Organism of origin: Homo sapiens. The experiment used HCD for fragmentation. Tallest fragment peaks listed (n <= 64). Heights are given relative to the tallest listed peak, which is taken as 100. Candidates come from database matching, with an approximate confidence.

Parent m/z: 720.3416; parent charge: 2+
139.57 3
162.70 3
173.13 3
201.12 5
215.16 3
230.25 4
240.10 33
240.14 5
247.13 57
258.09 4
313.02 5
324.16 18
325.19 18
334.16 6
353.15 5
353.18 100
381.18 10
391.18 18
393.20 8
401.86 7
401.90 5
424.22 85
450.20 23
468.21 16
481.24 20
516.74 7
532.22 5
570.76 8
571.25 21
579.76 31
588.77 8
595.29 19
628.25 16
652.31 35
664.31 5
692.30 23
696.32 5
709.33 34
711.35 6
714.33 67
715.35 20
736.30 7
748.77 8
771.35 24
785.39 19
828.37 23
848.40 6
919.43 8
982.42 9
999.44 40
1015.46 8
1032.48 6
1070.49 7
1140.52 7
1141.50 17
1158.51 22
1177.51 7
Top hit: QQLAGNGGPPEGSLD, 99%
Calculated mass: 1438.6688 Da | Backbone bonds with an ion: 7 of 14 | Measured neutral mass: 1438.669 Da
Peak annotations:
int(SL-CO): 173.13
int(SL): 201.12
b2-NH3: 240.10
y2: 247.13
int(PPE): 324.16
y3: 334.16
b3-NH3: 353.18
int(GPPE): 381.18
y4: 391.18
b4-NH3: 424.22
int(PPEGS): 468.21
b5-NH3: 481.24
b6-NH3: 595.29
b7-NH3: 652.31
y7-H2O: 696.32
b8-NH3: 709.33
y7: 714.33
y8: 771.35
y9: 828.37
y11-NH3: 982.42
y11: 999.44
b11-NH3: 1032.48